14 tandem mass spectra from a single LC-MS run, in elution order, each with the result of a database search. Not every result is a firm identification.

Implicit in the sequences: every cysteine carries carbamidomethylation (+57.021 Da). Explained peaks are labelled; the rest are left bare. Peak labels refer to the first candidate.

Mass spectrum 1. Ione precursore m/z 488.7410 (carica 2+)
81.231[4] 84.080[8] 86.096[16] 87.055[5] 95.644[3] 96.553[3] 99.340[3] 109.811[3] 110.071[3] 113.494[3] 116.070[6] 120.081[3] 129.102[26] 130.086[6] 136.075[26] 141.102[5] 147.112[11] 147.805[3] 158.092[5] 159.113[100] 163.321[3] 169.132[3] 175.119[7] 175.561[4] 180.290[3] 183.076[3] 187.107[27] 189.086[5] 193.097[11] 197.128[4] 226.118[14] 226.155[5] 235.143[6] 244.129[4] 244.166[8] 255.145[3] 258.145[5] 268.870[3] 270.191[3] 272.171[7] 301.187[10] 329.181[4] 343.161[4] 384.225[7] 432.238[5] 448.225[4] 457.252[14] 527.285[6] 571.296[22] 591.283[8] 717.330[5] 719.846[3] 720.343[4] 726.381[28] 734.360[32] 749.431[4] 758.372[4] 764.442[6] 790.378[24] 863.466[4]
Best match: unassigned

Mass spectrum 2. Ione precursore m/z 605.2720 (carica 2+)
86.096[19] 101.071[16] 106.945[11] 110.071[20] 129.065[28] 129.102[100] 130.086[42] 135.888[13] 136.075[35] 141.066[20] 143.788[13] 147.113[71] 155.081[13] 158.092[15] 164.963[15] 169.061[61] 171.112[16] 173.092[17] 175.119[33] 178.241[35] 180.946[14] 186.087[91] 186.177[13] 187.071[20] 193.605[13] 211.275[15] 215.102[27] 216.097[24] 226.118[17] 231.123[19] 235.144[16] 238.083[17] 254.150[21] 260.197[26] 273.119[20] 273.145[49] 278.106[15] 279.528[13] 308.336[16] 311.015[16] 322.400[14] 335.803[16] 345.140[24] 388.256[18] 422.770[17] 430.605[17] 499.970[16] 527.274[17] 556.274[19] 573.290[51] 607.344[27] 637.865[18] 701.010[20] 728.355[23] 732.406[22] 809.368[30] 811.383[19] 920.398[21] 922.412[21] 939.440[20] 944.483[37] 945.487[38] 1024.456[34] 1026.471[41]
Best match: no peptide assigned

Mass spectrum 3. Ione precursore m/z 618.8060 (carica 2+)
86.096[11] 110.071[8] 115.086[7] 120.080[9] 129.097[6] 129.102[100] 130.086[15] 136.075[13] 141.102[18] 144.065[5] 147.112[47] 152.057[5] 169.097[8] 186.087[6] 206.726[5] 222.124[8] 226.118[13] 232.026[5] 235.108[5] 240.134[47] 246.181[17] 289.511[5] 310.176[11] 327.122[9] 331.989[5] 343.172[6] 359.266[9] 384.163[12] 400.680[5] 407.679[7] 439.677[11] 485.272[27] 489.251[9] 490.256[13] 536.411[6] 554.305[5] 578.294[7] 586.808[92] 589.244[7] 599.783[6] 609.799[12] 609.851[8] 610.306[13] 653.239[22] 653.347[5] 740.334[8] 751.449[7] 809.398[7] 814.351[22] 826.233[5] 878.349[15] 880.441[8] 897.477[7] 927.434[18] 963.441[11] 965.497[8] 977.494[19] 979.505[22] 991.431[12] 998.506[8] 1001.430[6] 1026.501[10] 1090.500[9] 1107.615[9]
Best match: unknown

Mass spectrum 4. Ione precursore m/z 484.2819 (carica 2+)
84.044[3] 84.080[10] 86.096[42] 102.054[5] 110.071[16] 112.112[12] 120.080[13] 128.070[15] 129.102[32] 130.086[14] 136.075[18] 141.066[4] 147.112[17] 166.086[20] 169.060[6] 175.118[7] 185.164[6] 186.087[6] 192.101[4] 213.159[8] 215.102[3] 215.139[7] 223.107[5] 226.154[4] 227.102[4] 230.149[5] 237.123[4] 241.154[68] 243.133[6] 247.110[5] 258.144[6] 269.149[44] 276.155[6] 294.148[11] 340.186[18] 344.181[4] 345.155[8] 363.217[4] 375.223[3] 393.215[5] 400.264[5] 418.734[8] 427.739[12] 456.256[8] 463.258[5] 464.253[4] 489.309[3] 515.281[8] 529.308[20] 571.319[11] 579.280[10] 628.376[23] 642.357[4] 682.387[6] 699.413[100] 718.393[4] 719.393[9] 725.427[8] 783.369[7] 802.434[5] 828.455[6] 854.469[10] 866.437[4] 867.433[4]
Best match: not identified

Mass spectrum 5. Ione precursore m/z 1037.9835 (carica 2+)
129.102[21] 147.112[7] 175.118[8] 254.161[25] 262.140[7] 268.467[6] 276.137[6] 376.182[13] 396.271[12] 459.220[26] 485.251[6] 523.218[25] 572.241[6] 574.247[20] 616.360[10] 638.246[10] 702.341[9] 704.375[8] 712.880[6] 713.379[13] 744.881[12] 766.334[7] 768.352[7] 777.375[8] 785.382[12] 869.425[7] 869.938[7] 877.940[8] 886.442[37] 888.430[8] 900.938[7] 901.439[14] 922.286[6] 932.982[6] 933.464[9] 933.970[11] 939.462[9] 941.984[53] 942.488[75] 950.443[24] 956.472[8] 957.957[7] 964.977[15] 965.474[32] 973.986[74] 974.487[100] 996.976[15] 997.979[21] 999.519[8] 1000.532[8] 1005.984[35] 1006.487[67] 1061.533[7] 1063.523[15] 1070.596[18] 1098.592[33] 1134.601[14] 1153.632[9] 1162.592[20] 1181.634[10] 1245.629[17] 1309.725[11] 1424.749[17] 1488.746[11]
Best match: no reliable match

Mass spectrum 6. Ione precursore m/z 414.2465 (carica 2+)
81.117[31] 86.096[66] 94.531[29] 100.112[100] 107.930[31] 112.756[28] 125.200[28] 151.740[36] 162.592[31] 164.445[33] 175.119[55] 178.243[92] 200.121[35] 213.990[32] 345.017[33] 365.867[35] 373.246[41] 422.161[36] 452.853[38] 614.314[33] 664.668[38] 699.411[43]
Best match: no peptide assigned

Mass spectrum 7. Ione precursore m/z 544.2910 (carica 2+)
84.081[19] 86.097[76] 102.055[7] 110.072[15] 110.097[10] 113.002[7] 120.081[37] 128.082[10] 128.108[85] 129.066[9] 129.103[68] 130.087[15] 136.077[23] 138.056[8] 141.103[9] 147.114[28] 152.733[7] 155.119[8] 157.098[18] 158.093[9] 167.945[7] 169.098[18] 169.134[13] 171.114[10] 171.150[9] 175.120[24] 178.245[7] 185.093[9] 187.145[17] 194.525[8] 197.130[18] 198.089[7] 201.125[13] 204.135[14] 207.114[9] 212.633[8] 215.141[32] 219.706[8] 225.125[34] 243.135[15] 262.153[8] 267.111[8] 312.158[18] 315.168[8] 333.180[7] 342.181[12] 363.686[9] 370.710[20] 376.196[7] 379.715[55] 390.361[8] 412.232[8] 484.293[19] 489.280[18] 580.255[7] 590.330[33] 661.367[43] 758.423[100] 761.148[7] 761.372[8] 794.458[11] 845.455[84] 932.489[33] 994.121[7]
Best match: not identified

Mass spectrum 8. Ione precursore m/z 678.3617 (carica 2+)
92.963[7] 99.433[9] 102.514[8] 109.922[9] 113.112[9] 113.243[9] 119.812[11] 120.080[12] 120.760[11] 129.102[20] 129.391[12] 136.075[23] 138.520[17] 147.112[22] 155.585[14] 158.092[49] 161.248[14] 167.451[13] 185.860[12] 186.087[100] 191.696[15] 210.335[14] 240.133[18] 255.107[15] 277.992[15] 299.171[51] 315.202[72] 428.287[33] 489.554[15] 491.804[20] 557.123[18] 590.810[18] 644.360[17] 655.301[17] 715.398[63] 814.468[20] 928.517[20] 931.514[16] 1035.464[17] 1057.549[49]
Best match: unidentified

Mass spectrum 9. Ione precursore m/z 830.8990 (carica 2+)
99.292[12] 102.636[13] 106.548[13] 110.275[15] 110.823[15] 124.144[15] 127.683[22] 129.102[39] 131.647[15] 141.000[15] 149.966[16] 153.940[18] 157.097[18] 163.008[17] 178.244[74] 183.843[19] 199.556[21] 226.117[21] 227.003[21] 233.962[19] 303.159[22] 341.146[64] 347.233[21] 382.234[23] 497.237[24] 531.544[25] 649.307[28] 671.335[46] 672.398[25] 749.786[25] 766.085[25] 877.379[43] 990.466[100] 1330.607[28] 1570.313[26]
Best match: no confident match

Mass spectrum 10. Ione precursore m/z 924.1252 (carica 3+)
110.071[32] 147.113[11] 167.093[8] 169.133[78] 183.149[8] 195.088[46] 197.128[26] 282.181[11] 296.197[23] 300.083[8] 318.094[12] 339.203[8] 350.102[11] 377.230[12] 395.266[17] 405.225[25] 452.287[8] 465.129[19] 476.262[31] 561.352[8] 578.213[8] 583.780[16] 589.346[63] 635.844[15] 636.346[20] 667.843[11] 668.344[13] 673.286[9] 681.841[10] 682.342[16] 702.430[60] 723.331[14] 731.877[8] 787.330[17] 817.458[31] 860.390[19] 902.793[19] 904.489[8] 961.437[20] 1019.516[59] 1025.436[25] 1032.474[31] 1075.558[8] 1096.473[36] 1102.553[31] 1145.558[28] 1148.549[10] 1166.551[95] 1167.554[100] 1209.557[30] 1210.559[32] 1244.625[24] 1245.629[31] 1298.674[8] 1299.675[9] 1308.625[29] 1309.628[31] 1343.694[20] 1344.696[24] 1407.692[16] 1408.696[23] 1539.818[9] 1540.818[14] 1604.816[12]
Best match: unassigned
A peptide near this m/z would explain some peaks: HGPIALIDSDM[Oxidation]PVVVIATHNSM[Oxidation]YEK/3 at m/z 923.79, with y1+ = 147.113, b2+ = 195.088, b4+ = 405.225, b5+ = 476.262, b6+ = 589.346, y5+ = 673.286, b7+ = 702.430, y6+ = 787.330, b8+ = 817.458, b9+ = 904.489, b10+ = 1019.516, y8+ = 1025.436, y9+ = 1096.473, b11+ = 1166.551, y10+ = 1209.557, y11+ = 1308.625, y12+ = 1407.692

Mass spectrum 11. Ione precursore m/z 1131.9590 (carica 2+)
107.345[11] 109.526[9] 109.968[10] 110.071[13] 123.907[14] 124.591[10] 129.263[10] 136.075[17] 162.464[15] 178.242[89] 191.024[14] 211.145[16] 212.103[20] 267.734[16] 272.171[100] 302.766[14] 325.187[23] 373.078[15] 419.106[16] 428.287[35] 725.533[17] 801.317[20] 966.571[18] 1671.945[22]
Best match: unassigned

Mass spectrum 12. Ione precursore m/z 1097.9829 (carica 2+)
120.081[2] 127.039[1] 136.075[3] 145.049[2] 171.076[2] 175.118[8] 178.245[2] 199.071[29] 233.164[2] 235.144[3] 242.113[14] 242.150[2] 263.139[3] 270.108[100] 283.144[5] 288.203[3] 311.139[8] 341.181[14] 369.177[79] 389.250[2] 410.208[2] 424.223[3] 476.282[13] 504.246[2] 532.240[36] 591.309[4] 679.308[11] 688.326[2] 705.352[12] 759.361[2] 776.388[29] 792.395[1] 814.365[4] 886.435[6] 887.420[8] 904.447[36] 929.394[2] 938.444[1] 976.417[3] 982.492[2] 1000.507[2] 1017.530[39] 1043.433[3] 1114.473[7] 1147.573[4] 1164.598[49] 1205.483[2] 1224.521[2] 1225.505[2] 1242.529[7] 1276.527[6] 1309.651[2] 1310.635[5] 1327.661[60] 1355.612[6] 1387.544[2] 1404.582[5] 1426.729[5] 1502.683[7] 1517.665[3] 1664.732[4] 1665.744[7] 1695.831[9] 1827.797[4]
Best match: unidentified

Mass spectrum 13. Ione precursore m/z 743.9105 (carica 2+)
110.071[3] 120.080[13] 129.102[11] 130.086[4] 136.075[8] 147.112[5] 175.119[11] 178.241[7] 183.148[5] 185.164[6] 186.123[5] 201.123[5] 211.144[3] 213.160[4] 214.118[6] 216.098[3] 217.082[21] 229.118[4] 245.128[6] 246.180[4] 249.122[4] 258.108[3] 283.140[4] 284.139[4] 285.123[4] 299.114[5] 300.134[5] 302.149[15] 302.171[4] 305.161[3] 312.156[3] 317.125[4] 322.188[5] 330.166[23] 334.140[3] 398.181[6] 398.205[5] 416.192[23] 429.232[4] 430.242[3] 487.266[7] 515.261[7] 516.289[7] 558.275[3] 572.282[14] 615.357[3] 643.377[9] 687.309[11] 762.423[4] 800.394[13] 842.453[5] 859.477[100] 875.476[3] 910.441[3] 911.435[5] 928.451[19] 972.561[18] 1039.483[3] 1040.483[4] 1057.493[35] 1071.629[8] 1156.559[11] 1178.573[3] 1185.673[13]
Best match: unassigned
A peptide near this m/z would explain some peaks: TDLVEQIDSYFR/2 at m/z 743.36, with y1+ = 175.119, b2+ = 217.082, y2+ = 322.188, b3+ = 330.166, b4+ = 429.232, b5+ = 558.275, y4+ = 572.282, y5+ = 687.309, y6+ = 800.394, y7+ = 928.451, y8+ = 1057.493, y9+ = 1156.559

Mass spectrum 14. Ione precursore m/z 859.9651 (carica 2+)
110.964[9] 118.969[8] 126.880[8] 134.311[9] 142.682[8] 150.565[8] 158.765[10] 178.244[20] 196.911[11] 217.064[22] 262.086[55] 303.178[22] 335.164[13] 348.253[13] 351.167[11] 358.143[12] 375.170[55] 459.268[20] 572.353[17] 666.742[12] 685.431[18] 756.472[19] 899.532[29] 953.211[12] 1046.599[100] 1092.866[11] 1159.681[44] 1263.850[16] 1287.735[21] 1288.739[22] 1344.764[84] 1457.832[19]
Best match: not identified

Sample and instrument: The sample was obtained from Prevotella intermedia ATCC 25611 = DSM 20706. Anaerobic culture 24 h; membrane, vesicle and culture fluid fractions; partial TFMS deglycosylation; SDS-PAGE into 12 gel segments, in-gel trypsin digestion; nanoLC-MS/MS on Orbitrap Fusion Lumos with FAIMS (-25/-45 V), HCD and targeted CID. Sample details: strain: ATCC 25611; medium: brain-heart infusion and tryptic soy broth with hemin, vitamin K and cysteine; time: 24 h growth. The peptides come from proteins digested with trypsin. The measurements were made on Orbitrap Fusion Lumos.